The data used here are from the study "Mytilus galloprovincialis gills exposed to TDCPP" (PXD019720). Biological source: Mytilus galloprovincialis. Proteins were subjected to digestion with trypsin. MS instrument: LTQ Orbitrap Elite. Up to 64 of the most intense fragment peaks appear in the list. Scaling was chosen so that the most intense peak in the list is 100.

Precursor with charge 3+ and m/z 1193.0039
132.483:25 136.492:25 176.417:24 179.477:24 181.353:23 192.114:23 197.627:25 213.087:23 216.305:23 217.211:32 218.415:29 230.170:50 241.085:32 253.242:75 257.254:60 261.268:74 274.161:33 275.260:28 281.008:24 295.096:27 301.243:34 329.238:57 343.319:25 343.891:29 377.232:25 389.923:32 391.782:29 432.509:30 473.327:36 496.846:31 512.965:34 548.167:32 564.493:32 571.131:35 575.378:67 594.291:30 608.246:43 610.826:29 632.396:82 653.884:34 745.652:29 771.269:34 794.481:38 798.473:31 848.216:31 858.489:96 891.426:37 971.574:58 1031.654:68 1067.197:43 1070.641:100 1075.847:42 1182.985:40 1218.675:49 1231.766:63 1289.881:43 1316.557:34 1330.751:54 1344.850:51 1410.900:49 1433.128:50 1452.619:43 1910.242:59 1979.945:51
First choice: [TMT6plex]-VVFGPELVM[Oxidation]LGPDEQFTQLSLSGGK[TMT6plex]PK[TMT6plex] 0.90
Modifications: a TMT 6/10/11-plex tag on the N-terminus, oxidation on M9, a TMT 6/10/11-plex tag on K25 and a TMT 6/10/11-plex tag on K27
Mass error: +0.5 ppm
Backbone bonds with an ion: 11 of 26
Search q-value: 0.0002
Source protein: Major vault protein (MGAL_10B062589, A0A8B6C847)
Location: 481-507
Species: Mytilus galloprovincialis
Measured neutral mass: 3575.990 Da
Order not fixed by the main ion series: V2-F3, P5-E6, M9-L10, G11-Q18, S20-L21, S22-K25, P26-K27
Ion assignments: y2 (473.33), y6 (1031.65), y8 (1231.77), y9 (1344.85), b1 (329.24), b3 (575.38), b4 (632.40), b6 (858.49), b7 (971.57), b8 (1070.64), b10 (1330.75), a1 (301.24), tag ion (230.17)